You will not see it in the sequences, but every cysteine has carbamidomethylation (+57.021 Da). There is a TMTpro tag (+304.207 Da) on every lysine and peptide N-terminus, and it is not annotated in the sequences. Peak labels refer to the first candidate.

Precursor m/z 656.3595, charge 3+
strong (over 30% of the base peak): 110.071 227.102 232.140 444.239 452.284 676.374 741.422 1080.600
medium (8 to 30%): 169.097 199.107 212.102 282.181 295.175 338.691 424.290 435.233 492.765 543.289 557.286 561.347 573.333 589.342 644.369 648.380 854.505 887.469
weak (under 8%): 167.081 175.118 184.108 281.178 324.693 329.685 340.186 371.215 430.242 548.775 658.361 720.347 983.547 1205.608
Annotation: 175.12: y1, 232.14: y2, 573.33: y5, 644.37: y6, 741.42: y7, 371.22: y7++, 854.51: y8, 983.55: y9, 1080.60: y10, 452.28: b1, 589.34: b2, 295.18: b2++, 676.37: b3, 338.69: b3++, 887.47: b5, 444.24: b5++, 492.77: b6++, 557.29: b7++, 658.36: b3-H2O, 329.69: b3-H2O++, 435.23: b5-H2O++, 548.78: b7-NH3++, 424.29: a1, 561.35: a2, 648.38: a3, 169.10: PA internal, 184.11: PN-CO internal, 199.11: PE-CO internal, 212.10: PN internal, 227.10: PE internal, 282.18: IPA internal, 340.19: PEI internal, 110.07: Imm-H
Peptide candidates: {"FHSPNPEIPALLDGR": 0.99}
PTMs: only the fixed ones
Elemental formula: C83[13C]7H140N22[15N]2O25
Theoretical neutral mass: 1966.0597 Da
Precursor error: -1.5 ppm
Explained intensity: 93%
Bonds covered: 11 of 14
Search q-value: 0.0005
From protein: Fatty acid synthase (FASN, P49327)
Neutral mass: 1966.057 Da
Termini: one end was not made by the enzyme
Order not shown by the fragments: P4-N5, L11-D13

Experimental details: The sample is from Homo sapiens. Sample conditions: material: cells. Enzyme: trypsin. Precursors were fragmented using HCD.